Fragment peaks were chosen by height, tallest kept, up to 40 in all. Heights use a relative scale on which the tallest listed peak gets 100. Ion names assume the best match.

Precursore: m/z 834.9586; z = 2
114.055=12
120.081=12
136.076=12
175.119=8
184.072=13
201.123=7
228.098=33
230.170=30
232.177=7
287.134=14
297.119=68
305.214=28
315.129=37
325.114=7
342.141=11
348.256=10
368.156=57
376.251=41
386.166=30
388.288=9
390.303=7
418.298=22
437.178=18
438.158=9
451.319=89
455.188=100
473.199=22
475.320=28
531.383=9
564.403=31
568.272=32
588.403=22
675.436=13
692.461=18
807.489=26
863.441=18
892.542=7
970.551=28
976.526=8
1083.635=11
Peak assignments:
455.188,b(5)-H2O
451.319,y(1)
297.119,b(3)-H2O
368.156,b(4)-H2O
315.129,b(3)
228.098,b(2)
568.272,b(6)-H2O
564.403,y(2)
386.166,b(4)
305.214,whole tag
970.551,y(5)
807.489,y(4)
473.199,b(5)
692.461,y(3)
287.134,a(3)
675.436,y(3)-NH3
136.076,immonium Y
114.055,b(1)
1083.635,y(6)
201.123,internal SL
Hits:
#1 (ac)-ANSASLLYDQLK(tmtpro): 99%
Modifications: acetylation on the N-terminus and a TMTpro tag on K12 | Calculated monoisotopic mass: 1667.9055 Da | Precursor error: -1.7 ppm | Intensity explained: 69% | Cleavages seen: 11 of 11 | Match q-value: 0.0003 | Neutral mass: 1667.903 Da | Residues whose order the peaks leave open: none

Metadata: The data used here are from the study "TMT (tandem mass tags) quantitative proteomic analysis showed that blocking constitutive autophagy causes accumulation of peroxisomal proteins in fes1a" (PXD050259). Species sampled: Arabidopsis thaliana. Experimental condition: material: seedlings; medium: MS solid medium. The protease used was trypsin. Instrument: Q Exactive HF; fragmentation: HCD.